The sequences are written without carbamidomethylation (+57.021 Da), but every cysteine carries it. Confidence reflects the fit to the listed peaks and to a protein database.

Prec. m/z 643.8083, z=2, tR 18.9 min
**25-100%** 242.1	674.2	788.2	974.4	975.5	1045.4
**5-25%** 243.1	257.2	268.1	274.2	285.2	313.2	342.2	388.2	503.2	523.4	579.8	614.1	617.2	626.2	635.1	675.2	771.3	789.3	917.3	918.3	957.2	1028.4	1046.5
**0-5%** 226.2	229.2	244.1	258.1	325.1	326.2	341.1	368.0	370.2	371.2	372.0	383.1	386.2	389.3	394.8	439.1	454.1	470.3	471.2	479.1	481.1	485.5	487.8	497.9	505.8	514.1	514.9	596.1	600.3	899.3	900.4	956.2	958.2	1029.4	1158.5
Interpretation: GALAGENGNDNVR [99%]
Mods: none | Formula: C50H83N19O21 | Error: +0.7 ppm | Order taken from the database: G1-A2, V12-R13
Peak labels: 974.4 [y(9)]; 242.1 [b(3)]; 1045.4 [y(10)]; 788.2 [y(7)]; 674.2 [y(6)]; 975.5 [y(9) iso1]; 388.2 [y(3)]; 1046.5 [y(10) iso1]; 917.3 [y(8)]; 789.3 [y(7) iso1]; 313.2 [b(4)]; 503.2 [y(4)]; 285.2 [a(4)]; 617.2 [y(5)]; 257.2 [y(2)-NH3]; 579.8 [y(11) 2+]; 771.3 [y(7)-NH3]; 675.2 [y(6) iso1]; 918.3 [y(8) iso1]; 274.2 [y(2)]; 1028.4 [y(10)-NH3]; 342.2 [a(5)]; 371.2 [y(3)-NH3]; 596.1 [b(7)-NH3]; 481.1 [b(6)-H2O]; 600.3 [y(5)-NH3]; 1158.5 [y(11)]; 1029.4 [y(10)-NH3 iso1]; 487.8 [y(9) 2+]; 389.3 [y(3) iso1]

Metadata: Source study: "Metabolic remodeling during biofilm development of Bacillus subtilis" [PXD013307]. In terms of species, the sample is from Bacillus subtilis subsp. subtilis NCIB 3610 = ATCC 6051 = DSM 10. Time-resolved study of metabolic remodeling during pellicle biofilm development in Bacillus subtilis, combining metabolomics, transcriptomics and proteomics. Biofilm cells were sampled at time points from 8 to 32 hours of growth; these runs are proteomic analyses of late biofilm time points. Sample conditions: strain: NCIB 3610; material: pellicle biofilm cells; time: 32 h. The digesting enzyme was trypsin. Fragmentation = HCD. Fragment m/z values are accurate only to about 0.5.